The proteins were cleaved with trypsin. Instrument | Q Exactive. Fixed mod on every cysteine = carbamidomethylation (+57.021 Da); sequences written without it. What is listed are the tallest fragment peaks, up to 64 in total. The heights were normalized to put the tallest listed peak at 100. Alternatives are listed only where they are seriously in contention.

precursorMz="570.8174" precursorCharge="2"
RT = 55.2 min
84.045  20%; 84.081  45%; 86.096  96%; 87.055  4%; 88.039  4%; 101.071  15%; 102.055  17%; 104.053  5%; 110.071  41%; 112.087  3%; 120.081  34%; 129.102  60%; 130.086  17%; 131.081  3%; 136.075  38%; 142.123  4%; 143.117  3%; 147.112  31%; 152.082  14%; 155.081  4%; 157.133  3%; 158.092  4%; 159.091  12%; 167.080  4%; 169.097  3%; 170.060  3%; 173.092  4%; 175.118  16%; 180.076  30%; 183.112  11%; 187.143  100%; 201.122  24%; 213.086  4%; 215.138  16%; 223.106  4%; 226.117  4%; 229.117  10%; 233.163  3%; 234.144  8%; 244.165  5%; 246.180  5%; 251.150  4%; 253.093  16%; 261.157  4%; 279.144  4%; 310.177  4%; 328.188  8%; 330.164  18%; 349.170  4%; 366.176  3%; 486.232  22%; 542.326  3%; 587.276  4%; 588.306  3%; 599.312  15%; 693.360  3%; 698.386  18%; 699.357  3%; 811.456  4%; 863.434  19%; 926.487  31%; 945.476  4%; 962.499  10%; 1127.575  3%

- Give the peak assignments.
  147.112 -> y1+, 234.144 -> y2+, 349.170 -> y3+, 486.232 -> y4+, 599.312 -> y5+, 698.386 -> y6+, 811.456 -> y7+, 926.487 -> y8+, 215.138 -> b2+, 330.164 -> b3+, 129.102 -> y1-H2O+, 130.086 -> y1-NH3+, 187.143 -> a2+, 201.122 -> internal ID-CO, 229.117 -> internal ID, 251.150 -> internal IH, 253.093 -> internal HD, 328.188 -> internal DIV, 366.176 -> internal IHD, 84.081 -> imm. K-NH3, 86.096 -> imm. L/I, 88.039 -> imm. D, 110.071 -> imm. H

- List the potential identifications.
  TIDIVIHDSK [0.99]

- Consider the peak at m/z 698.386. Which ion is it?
  Ion y6+ is the peak at m/z 698.386: the last 6 residues (VIHDSK), charge 1+.

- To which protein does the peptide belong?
  SLC8A (MEDL_51639, A0A8S3U1S0), residues 496 to 505.